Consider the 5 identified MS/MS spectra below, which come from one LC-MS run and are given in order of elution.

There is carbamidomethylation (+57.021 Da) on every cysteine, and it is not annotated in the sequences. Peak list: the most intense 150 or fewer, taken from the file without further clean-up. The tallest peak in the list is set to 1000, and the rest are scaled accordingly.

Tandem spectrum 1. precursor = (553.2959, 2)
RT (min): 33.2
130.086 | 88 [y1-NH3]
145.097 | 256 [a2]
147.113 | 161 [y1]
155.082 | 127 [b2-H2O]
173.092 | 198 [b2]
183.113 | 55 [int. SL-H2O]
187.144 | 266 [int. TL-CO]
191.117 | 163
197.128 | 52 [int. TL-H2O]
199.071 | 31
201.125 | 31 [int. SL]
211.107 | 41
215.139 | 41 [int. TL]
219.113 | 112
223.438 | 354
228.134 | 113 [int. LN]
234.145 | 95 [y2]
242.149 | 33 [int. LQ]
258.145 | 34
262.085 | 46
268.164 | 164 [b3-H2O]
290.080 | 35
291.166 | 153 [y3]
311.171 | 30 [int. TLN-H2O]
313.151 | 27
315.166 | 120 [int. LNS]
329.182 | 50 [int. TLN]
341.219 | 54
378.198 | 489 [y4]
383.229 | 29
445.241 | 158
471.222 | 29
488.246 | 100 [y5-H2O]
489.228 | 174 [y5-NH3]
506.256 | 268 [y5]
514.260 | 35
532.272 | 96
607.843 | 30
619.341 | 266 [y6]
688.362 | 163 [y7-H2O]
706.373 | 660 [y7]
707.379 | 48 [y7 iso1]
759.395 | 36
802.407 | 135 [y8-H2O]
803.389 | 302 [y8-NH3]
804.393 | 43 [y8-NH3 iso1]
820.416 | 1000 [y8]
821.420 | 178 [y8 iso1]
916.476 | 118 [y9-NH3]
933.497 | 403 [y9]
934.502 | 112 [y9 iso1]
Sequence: ATLNSLQSGSK
Confidence: 0.99
PTMs: none | Elemental formula: C45H80N14O18 | Theoretical neutral mass: 1104.5775 Da | Taxon: Cajanus cajan

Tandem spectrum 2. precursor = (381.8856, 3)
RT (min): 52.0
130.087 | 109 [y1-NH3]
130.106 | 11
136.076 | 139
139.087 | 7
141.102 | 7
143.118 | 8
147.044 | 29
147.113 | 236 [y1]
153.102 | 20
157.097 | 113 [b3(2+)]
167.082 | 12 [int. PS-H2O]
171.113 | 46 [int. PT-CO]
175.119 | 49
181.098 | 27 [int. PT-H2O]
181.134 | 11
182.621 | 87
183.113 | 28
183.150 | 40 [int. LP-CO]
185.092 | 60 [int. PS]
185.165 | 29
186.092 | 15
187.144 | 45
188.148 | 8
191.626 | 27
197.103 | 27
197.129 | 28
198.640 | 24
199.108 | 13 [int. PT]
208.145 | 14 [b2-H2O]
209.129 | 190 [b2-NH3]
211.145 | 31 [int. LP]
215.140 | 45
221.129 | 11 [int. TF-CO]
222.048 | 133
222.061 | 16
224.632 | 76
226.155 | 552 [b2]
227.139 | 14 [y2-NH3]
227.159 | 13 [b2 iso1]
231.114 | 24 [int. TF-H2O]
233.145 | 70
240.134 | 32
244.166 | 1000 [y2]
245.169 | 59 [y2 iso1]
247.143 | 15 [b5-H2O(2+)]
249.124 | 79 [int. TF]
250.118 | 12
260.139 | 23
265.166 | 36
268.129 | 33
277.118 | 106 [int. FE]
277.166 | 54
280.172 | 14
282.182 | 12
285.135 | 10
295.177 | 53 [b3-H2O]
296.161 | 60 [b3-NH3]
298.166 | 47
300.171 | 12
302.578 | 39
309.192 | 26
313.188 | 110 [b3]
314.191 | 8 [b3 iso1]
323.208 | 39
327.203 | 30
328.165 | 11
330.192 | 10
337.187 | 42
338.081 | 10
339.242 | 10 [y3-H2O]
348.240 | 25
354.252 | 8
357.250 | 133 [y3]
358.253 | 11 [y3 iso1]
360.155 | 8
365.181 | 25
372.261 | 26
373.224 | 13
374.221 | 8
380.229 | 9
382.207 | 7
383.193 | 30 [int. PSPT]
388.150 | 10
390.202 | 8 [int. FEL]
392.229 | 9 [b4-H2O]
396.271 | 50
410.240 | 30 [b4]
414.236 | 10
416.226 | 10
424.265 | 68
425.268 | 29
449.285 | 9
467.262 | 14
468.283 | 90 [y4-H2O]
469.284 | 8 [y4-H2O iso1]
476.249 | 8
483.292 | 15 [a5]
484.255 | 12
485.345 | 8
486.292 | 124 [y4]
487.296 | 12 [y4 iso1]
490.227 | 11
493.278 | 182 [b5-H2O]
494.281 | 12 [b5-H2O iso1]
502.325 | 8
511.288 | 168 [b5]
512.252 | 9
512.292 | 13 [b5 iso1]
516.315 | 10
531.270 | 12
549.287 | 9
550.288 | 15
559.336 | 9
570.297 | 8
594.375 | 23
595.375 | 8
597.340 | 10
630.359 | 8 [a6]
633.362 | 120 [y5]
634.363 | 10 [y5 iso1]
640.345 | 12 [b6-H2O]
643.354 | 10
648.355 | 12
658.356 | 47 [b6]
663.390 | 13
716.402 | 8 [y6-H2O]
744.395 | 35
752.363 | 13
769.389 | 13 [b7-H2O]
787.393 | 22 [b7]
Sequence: KPSPTFELPK
Confidence: 0.99
PTMs: none | Elemental formula: C54H86N12O15 | Theoretical neutral mass: 1142.6336 Da | Taxon: Cajanus cajan

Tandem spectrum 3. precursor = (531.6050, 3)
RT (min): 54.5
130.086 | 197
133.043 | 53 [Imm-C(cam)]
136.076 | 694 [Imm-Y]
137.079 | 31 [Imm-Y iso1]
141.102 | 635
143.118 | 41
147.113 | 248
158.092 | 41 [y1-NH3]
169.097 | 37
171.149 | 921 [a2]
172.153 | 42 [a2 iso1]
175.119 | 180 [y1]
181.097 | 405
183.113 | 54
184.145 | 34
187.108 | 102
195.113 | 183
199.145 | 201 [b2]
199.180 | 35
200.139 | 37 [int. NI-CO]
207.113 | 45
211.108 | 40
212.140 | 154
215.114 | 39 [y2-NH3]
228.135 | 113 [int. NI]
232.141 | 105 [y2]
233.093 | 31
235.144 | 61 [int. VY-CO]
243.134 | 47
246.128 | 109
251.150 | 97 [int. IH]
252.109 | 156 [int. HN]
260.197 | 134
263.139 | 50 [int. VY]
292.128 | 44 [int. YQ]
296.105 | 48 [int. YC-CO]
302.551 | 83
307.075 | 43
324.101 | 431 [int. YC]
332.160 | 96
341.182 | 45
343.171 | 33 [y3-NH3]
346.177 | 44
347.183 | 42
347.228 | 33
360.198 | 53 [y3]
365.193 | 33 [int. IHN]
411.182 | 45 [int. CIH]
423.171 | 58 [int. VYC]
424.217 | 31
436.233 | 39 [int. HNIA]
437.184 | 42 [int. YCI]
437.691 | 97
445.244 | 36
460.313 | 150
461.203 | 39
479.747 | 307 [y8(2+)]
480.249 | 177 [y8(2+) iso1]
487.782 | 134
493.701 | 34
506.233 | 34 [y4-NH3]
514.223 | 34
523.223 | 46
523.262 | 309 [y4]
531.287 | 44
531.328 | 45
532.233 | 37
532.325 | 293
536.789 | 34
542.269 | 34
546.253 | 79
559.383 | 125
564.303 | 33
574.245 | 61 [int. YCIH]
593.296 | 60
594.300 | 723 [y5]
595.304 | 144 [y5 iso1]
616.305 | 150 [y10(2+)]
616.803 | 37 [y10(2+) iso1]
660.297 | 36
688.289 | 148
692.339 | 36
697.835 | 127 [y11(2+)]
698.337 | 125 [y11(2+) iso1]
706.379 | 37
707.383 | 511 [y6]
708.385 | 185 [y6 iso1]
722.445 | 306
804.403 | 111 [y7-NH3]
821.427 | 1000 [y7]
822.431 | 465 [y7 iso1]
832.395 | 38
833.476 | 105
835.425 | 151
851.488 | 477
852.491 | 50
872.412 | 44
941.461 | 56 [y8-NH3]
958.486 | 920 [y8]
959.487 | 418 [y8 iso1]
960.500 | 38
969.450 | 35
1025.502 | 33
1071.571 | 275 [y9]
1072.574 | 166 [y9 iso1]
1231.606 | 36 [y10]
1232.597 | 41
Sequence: VVYCIHNIAYQGR
Confidence: 0.99
PTMs: only the fixed ones | Elemental formula: C71H109N21O19S | Theoretical neutral mass: 1591.7929 Da | Taxon: Cajanus cajan

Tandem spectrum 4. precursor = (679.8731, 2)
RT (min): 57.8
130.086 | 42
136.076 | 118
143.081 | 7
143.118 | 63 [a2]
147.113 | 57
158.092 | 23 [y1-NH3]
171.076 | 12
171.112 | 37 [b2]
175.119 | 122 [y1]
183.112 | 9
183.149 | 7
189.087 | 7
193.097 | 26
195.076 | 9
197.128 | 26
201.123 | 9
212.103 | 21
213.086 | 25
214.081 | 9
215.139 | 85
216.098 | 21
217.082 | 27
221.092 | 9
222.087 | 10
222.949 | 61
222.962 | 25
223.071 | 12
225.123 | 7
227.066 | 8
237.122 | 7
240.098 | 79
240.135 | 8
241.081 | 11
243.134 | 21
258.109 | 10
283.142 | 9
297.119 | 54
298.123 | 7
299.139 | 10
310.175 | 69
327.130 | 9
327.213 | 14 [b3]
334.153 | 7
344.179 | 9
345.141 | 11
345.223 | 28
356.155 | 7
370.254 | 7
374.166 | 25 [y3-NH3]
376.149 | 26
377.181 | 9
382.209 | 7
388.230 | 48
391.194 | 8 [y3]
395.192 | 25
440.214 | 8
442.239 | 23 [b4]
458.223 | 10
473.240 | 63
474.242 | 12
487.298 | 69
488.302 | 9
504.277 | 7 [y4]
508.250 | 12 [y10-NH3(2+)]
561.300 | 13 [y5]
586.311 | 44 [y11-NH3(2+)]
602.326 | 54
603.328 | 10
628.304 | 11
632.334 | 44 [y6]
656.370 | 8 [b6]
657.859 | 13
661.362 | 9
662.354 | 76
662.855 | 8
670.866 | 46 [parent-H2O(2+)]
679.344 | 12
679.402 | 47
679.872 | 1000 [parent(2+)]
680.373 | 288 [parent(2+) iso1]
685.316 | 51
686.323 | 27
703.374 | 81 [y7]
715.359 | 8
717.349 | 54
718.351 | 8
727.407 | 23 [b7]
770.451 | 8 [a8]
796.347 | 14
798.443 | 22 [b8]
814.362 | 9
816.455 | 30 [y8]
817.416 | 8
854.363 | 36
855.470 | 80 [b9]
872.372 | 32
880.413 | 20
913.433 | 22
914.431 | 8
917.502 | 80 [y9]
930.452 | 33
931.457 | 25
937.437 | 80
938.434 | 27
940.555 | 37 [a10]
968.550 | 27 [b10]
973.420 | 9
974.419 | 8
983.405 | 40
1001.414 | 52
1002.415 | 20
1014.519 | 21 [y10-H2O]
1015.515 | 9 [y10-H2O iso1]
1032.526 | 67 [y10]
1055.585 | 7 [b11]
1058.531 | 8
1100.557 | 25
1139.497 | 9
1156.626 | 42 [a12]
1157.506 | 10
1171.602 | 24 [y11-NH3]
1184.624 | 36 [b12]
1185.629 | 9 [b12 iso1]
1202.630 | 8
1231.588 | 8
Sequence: GLRDTIAAGISER
Confidence: 0.99
PTMs: none | Elemental formula: C56H99N19O20 | Theoretical neutral mass: 1357.7314 Da | Taxon: Cajanus cajan
Further peaks fit a co-eluting peptide: EDENRLDEVGYDDVGGVR, charge 3, m/z 679.64; its peaks: y4 388.230, y5 487.298, y6 602.326, y7 717.349, b7 872.372, y8 880.413, y9 937.437, b8 1001.414, b10 1157.506

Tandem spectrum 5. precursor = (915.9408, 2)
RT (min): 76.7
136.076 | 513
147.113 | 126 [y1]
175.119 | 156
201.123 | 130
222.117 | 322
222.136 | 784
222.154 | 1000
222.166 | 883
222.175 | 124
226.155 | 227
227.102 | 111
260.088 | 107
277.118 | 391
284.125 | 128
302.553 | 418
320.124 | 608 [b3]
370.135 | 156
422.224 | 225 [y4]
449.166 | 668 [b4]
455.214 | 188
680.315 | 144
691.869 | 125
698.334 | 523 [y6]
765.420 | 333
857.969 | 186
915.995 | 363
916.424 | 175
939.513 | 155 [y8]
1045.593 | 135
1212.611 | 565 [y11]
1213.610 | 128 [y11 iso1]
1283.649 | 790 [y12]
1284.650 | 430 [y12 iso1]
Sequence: DGFEVASADKIFESTSK
Confidence: 0.99
PTMs: none | Elemental formula: C80H123N19O30 | Theoretical neutral mass: 1829.8683 Da | Taxon: Cajanus cajan

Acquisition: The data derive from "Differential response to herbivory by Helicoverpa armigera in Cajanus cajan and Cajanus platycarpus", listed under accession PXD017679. Sample origin: Cajanus cajan. Leaf proteomes of pod borer susceptible Cajanus cajan and resistant wild relative Cajanus platycarpus are compared after Helicoverpa armigera herbivory. The design likely includes control and herbivore-fed leaves at time points such as 96 h. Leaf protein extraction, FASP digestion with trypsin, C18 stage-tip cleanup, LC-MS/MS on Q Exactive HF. Experimental condition: material: leaf. Proteolysis was carried out with trypsin. The instrument used was Q Exactive HF.